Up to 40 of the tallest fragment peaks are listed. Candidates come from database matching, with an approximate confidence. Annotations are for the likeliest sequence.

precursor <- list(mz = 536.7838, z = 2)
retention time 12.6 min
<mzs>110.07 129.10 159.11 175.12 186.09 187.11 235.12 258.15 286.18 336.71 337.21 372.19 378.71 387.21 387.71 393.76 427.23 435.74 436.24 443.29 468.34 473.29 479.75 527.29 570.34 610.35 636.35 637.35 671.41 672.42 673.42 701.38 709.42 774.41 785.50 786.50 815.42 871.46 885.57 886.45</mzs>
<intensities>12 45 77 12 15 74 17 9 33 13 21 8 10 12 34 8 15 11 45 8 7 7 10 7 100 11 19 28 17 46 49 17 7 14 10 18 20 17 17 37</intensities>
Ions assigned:
159.11 a2
175.12 y1
187.11 b2
258.15 b3
372.19 b4
473.29 y5
570.34 y6
701.38 y7
815.42 y8
886.45 y9
Rank 1: SVANMPGAVAR 99%
Modifications: none | Calculated monoisotopic mass: 1071.5495 Da | Explained intensity: 39% | Bond coverage: 6 of 10 | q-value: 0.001 | Protein: Alanine dehydrogenase (DEACI_2540, A0A8S0WGR0) | Species: Acididesulfobacillus acetoxydans | Specificity: one end was not made by the enzyme

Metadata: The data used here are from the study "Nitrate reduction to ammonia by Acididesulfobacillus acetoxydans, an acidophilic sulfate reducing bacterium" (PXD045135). Derived from Acididesulfobacillus acetoxydans. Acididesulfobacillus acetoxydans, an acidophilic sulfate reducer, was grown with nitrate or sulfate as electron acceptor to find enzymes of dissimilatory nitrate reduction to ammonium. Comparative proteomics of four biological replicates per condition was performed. Recorded for this sample: strain: DSM 29876; material: cells; medium: anoxic basal medium with glycerol and yeast extract; time: mid-exponential phase; treatment: nitrate as electron acceptor (20 mM nitrate). Digestion: trypsin. Measured on Orbitrap Exploris 480 (HCD).